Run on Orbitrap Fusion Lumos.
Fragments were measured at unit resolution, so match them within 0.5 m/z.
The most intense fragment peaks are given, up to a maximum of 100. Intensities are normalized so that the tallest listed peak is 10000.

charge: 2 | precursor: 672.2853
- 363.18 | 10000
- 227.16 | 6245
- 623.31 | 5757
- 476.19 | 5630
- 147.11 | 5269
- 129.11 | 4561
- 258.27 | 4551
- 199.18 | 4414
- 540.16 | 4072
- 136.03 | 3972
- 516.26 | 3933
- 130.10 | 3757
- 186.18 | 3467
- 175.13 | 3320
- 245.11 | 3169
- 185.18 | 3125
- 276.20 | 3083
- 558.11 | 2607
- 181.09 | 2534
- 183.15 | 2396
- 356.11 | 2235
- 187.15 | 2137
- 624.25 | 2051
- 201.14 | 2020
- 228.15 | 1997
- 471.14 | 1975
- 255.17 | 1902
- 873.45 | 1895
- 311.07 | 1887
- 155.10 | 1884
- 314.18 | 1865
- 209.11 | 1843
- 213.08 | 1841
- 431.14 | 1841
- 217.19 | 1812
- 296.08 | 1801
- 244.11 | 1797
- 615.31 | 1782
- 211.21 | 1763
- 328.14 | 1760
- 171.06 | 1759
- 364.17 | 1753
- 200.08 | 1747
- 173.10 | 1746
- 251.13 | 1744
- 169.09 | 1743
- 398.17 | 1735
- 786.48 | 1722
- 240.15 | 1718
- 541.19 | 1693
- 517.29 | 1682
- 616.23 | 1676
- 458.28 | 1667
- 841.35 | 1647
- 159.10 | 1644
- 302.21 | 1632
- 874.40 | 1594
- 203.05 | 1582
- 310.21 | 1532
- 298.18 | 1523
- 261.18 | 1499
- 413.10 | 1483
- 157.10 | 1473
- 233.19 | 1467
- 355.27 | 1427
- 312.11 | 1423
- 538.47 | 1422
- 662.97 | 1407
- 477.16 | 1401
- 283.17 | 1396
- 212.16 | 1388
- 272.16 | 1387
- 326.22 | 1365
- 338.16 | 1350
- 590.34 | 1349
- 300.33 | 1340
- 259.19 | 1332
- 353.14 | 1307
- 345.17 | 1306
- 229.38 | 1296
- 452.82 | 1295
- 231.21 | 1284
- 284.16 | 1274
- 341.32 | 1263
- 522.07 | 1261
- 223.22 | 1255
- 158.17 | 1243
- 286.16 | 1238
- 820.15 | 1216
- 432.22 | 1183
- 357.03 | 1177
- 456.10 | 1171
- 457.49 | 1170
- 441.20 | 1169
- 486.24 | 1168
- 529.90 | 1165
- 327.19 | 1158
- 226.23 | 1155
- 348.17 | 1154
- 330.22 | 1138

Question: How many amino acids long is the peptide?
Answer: Number of residues: 11.

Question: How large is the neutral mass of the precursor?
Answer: With 1.00728 as the proton mass, (m/z − 1.00728) × 2 = 1342.556 Da.

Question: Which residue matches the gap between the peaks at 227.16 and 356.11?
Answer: The spacing of 128.95 matches glutamate (E), whose residue mass is 129.04.

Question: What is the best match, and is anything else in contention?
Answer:
  [Ammonia-loss]-QDEDSYFLSEK (0.99)

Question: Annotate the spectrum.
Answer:
| m/z | ion |
|---|---|
| 129.11 | y1-H2O+ |
| 136.03 | immonium Y |
| 147.11 | y1+ |
| 199.18 | a2+ |
| 209.11 | b2-H2O+ |
| 227.16 | b2+ |
| 276.20 | y2+ |
| 328.14 | a3+ |
| 338.16 | b3-H2O+ |
| 345.17 | y3-H2O+ |
| 356.11 | b3+ |
| 363.18 | y3+ |
| 364.17 | y3+ 13C |
| 458.28 | y4-H2O+ |
| 471.14 | b4+ |
| 476.19 | y4+ |
| 477.16 | y4+ 13C |
| 540.16 | b5-H2O+ |
| 541.19 | b5-H2O+ 13C |
| 558.11 | b5+ |
| 623.31 | y5+ |
| 624.25 | y5+ 13C |
| 786.48 | y6+ |
| 873.45 | y7+ |